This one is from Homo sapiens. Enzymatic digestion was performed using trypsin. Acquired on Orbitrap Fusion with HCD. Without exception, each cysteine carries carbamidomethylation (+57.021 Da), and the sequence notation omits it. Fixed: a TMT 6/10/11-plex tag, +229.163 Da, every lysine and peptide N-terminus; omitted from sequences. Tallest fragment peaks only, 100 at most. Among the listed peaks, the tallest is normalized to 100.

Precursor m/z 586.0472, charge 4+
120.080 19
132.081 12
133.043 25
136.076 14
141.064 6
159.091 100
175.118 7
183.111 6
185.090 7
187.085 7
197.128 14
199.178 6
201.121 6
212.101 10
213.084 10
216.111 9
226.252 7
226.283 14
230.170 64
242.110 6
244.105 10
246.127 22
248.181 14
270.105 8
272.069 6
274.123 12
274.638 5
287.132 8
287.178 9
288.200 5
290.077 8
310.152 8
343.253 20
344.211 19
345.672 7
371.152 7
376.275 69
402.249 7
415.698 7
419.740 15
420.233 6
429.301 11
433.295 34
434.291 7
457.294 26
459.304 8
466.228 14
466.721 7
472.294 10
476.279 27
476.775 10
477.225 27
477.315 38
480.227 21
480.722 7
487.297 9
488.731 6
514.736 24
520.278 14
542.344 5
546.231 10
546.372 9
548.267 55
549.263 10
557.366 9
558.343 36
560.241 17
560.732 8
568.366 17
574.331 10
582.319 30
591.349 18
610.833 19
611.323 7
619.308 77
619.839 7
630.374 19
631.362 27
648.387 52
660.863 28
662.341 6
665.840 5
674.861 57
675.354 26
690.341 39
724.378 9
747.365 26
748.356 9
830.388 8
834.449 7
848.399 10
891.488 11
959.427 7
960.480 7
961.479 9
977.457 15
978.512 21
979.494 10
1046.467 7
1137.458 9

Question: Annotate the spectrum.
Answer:
y1 +K	376.28
y2 +T	477.32
y4 +GN	648.39
y6 +GW	891.49
y7 +S	978.51
b2 +SC	477.23
b3 +A	548.27
b4 +A	619.31
b5 +A	690.34
b6 +G	747.37
b7 +T	848.40
b8 +E	977.46
y2-H2O	459.30
y3-NH3	574.33
y3-H2O^2+	287.18
y4-H2O	630.37
y4-NH3	631.36
y7-NH3	961.48
b7-H2O	830.39
b8-H2O	959.43
a3	520.28
immonium C(cam)	133.04
immonium W	159.09
whole tag	230.17

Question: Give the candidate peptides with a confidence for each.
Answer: SCAAAGTECLISGWGNTK [firm]